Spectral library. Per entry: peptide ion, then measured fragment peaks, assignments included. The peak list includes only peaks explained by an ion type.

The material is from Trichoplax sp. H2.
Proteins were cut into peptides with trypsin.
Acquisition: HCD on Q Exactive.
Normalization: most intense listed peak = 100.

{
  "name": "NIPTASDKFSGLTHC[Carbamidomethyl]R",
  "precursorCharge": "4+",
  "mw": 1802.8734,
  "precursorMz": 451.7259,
  "moz": [158.091, 175.119, 200.139, 228.134, 335.150, 472.208, 689.828, 740.350, 740.847, 743.366, 830.388, 977.461],
  "I": [7, 58, 100, 11, 9, 11, 8, 8, 10, 6, 26, 9],
  "ann": ["y(1)-NH3", "y(1)", "a(2)", "b(2)", "y(2)", "y(3)", "y(12)(2+)", "y(13)(2+)", "y(13)(2+)+i", "y(6)", "y(7)", "y(8)"]
}
Match confidence: secure, 99%

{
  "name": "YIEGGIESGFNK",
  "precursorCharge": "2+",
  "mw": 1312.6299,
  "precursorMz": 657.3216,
  "moz": [120.081, 129.102, 130.086, 136.076, 147.113, 187.071, 249.159, 277.154, 465.250, 552.281, 908.445, 1019.477, 1037.489],
  "I": [24, 19, 5, 70, 4, 4, 100, 19, 5, 6, 23, 4, 34],
  "ann": ["Imm-F", "y(1)-H2O", "y(1)-NH3", "Imm-Y", "y(1)", "int EG", "a(2)", "b(2)", "y(4)", "y(5)", "y(9)", "y(10)-H2O", "y(10)"]
}
Match confidence: secure, 99%